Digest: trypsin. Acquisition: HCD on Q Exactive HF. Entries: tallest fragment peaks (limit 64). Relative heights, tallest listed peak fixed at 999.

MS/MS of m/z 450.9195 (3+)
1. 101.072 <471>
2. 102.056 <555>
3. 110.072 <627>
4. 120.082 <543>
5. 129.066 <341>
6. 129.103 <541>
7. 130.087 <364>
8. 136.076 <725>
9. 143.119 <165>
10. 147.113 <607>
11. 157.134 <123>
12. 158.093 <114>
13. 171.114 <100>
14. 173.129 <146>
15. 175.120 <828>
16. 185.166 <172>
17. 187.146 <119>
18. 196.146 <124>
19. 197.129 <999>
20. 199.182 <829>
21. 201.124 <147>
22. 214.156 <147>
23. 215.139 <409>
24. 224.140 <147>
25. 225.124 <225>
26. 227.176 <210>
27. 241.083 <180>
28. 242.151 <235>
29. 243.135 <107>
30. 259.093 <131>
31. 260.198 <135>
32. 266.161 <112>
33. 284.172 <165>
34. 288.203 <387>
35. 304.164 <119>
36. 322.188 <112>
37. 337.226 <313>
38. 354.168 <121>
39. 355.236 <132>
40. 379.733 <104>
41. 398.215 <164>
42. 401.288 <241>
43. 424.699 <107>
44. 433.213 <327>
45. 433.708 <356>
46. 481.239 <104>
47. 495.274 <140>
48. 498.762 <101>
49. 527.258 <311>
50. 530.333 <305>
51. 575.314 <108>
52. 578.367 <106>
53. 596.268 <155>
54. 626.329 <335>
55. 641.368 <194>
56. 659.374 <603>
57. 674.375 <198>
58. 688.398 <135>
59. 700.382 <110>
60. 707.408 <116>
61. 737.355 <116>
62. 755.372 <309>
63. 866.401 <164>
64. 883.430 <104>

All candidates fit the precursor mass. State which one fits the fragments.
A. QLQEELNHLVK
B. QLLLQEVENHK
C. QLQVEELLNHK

Candidate B. How many b and y ions does each candidate match? 2 for A, 10 for B and 4 for C.

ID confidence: firm, 99%
Peak labels: 110.072 imm(H), 147.113 y1, 102.056 imm(E), 129.103 y1-H2O, 101.072 a1, 130.087 y1-NH3, 433.708 y7-NH3 2+, 626.329 y5, 433.213 y7-H2O 2+, 337.226 b3-H2O, 527.258 y4, 755.372 y6, 242.151 b2, 225.124 b2-NH3, 284.172 y2, 398.215 y3, 866.401 y7-NH3, 224.140 b2-H2O, 214.156 a2, 355.236 b3, 737.355 y6-H2O, 707.408 b6-H2O, 266.161 y2-H2O, 578.367 b5-H2O, 883.430 y7, 498.762 y8 2+